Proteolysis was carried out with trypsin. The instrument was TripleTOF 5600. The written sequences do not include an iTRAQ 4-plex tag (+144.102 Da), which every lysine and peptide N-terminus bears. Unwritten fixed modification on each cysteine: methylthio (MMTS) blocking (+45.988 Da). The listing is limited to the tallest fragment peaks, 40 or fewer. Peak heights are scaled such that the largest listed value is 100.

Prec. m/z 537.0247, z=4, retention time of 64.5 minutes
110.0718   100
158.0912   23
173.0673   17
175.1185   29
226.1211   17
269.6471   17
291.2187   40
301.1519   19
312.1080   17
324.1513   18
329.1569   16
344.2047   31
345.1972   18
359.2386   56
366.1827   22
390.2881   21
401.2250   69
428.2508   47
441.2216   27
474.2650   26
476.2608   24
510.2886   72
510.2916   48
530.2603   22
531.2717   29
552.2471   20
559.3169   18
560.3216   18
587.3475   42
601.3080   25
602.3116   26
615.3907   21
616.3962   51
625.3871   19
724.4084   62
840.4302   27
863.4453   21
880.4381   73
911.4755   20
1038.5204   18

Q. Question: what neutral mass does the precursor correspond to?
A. 2144.070 Da, the result of (m/z minus 1.00728) times 4.

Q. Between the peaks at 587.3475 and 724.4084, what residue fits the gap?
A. The two peaks differ by 137.0609; this matches histidine (H), residue mass 137.0589.

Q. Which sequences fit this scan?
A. AQGHLNDVQQADHLDALR (0.99)

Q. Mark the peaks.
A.
ion	m/z
y1	175.1185
y3	359.2386
y4	474.2650
y5	587.3475
y6	724.4084
y9	1038.5204
y16^3+	601.3080
b2	344.2047
b3	401.2250
b4^2+	269.6471
b7	880.4381
y1-17	158.0912
imm H	110.0718

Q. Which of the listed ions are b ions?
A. b2, b3, b4 and b7.

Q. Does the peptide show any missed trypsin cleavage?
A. There are none.